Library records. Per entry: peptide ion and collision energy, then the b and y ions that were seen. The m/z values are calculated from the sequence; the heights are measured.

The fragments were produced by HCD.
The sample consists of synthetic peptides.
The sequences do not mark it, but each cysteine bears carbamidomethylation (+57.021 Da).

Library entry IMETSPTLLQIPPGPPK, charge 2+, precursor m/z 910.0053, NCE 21
(245.13,109) b2+
(341.22,69) y3+
(374.17,42) b3+
(475.22,52) b4+
(495.29,53) y5+
(562.25,168) b5+
(592.35,1000) y6+
(629.38,156) y12++
(672.90,51) y13++
(705.43,90) y7+
(723.42,64) y14++
(787.94,103) y15++
(833.49,81) y8+
(873.44,92) b8+
(946.57,238) y9+
(1114.58,72) b10+
(1227.67,470) b11+
(1257.76,712) y12+
(1445.84,62) y14+
(1478.79,46) b14+
(1574.88,41) y15+

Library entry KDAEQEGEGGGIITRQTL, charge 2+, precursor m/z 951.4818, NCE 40
(132.10,92) y1+
(233.15,77) y2+
(244.13,637) b2+
(315.17,425) b3+
(361.21,90) y3+
(501.21,19) b10++
(517.31,281) y4+
(572.27,224) b5+
(601.33,65) y12++
(618.36,562) y5+
(701.31,81) b6+
(731.44,420) y6+
(758.33,47) b7+
(844.53,96) y7+
(887.37,41) b8+
(901.55,177) y8+
(958.57,263) y9+
(1015.59,1000) y10+
(1058.44,63) b11+
(1144.63,208) y11+
(1171.52,45) b12+
(1201.65,969) y12+
(1330.70,344) y13+
(1458.75,58) y14+

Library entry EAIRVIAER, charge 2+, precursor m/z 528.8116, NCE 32
(175.12,1000) y1+
(201.09,132) b2+
(304.16,57) y2+
(314.17,59) b3+
(375.20,137) y3+
(464.29,571) y8++
(470.27,107) b4+
(488.28,302) y4+
(569.34,43) b5+
(587.35,372) y5+
(682.42,118) b6+
(753.46,245) b7+
(882.50,792) b8+

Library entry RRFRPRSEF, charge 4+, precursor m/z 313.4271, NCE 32
(157.11,347) b2++
(166.09,1000) y1+
(206.13,206) b4+++
(238.48,44) b5+++
(290.52,752) b6+++
(308.69,183) b4++
(313.21,143) b2+
(319.53,505) b7+++
(357.22,337) b5++
(362.54,168) b8+++
(396.21,197) y6++
(435.27,196) b6++
(460.28,141) b3+
(469.75,122) y7++
(635.31,265) y5+